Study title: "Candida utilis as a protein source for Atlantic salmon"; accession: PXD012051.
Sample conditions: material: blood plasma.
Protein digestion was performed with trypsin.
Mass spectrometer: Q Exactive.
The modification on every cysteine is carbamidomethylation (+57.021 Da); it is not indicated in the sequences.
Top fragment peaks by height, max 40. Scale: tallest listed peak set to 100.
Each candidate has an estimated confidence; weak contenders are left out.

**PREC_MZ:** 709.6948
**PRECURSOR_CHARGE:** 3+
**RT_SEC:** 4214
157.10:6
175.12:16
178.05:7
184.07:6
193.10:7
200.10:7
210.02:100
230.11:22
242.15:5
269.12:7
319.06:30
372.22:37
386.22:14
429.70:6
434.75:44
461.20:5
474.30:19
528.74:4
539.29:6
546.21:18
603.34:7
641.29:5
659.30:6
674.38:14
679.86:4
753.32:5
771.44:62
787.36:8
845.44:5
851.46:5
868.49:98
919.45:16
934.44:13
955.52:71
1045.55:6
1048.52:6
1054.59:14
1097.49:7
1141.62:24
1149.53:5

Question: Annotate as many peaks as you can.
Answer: 175.12: y1; 200.10: QA internal; 230.11: b2; 242.15: LQ internal; 386.22: y7++; 434.75: y8++; 474.30: y4; 546.21: b5; 603.34: y5; 641.29: b6-H2O; 659.30: b6; 674.38: y6; 771.44: y7; 787.36: b7; 851.46: y8-NH3; 868.49: y8; 955.52: y9; 1054.59: y10; 1141.62: y11

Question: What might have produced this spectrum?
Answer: TQNSDLQAQSVSPPAELSVR, firm

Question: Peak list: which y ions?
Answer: y1, y4, y5, y6, y7, y8, y9, y10 and y11.

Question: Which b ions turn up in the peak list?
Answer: b2, b5, b6 and b7.

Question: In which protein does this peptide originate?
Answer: Scavenger receptor cysteine-rich type 1 protein M130 isoform X1 (LOC106570622, A0A1S3M5V7), residues 99 to 118.